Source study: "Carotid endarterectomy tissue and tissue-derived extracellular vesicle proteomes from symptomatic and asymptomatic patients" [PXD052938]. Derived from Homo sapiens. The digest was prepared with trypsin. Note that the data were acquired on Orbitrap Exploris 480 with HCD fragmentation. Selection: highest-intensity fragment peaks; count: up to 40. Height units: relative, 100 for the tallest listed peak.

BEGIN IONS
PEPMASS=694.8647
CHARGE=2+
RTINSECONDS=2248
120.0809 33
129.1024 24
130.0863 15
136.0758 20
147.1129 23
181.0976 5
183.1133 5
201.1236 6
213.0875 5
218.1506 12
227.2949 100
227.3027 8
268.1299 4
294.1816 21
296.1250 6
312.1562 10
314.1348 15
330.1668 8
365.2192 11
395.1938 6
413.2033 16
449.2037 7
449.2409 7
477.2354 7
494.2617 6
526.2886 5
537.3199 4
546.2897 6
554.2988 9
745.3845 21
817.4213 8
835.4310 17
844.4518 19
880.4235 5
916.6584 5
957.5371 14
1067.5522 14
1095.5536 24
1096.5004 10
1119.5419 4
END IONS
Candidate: LRYEVSSPYFK
ID confidence: fairly confident
PTMs: none
Calculated mass: 1387.7136 Da
Mass error: +0.9 ppm
Source protein: Cadherin-13 (CDH13, P55290)
Protein's organism: Homo sapiens
Measured neutral mass: 1387.715 Da
Residues the ladder does not order: L1-R2, Y3-S7, P8-Y9
Peak annotations: {"immonium F": 120.0809, "y1-H2O+": 129.1024, "y1-NH3+": 130.0863, "immonium Y": 136.0758, "y1+": 147.1129, "y2+": 294.1816, "y4+": 554.2988, "b7-H2O+": 817.4213, "b7+": 835.4310, "a9+": 1067.5522, "b9+": 1095.5536, "y9+": 1119.5419}